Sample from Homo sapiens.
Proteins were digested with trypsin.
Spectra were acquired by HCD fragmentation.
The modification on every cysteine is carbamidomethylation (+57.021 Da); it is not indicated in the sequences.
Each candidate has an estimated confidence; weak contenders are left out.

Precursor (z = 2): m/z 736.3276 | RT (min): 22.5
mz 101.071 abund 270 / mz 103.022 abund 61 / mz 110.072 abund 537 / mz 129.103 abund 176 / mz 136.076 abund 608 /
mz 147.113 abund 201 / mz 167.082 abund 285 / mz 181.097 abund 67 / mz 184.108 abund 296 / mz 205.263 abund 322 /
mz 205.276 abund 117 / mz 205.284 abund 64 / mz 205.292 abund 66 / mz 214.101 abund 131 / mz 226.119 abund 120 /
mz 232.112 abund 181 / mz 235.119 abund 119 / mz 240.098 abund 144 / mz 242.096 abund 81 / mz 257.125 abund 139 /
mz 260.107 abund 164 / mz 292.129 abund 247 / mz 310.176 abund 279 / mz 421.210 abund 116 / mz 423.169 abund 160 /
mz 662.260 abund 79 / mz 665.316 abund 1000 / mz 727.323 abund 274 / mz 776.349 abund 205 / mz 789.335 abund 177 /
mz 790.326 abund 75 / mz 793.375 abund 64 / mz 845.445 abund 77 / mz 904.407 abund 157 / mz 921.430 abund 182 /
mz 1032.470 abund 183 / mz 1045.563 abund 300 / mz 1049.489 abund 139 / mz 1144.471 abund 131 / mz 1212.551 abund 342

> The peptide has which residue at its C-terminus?
K = lysine.

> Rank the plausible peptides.
QMYQQQPEEYK
Chance of being right: 99%

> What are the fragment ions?
a1: 101.071
y1-H2O: 129.103
imm Y: 136.076
y1: 147.113
int(QP): 226.119
a2: 232.112
b2-H2O: 242.096
int(QQ): 257.125
b2: 260.107
int(YQ): 292.129
y2: 310.176
y3-H2O: 421.210
b3: 423.169
b5-NH3: 662.260
y5: 665.316
precursor-H2O++: 727.323
y6-NH3: 776.349
b6-H2O: 789.335
b6-NH3: 790.326
y6: 793.375
b7: 904.407
y7: 921.430
y8-NH3: 1032.470
y8: 1049.489
b9-H2O: 1144.471
y9: 1212.551